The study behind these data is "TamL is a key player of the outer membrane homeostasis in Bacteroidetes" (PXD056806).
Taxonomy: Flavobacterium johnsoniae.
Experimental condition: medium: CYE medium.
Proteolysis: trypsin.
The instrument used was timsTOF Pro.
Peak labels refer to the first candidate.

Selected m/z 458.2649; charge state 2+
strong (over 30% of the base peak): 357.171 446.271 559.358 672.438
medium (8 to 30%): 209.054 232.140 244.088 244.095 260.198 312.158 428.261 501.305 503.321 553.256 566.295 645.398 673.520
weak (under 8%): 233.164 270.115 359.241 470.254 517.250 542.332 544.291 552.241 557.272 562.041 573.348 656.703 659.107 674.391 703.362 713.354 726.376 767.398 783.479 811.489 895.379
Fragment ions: 232.140: y2 +GR, 446.271: y4 +LT, 559.358: y5 +I, 672.438: y6 +L, 244.095: b2 +DQ, 357.171: b3 +L, 470.254: b4 +I, 428.261: y4-H2O, 542.332: y5-NH3, 783.479: y7-NH3
Top hit: DQLILTGR (95%)
Modifications: none
Calculated monoisotopic mass: 914.5185 Da
Share of listed intensity explained: 58%
Cleavages seen: 4 of 7
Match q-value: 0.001
Neutral mass: 914.515 Da
Residues the ladder does not order: D1-Q2, L5-T6, G7-R8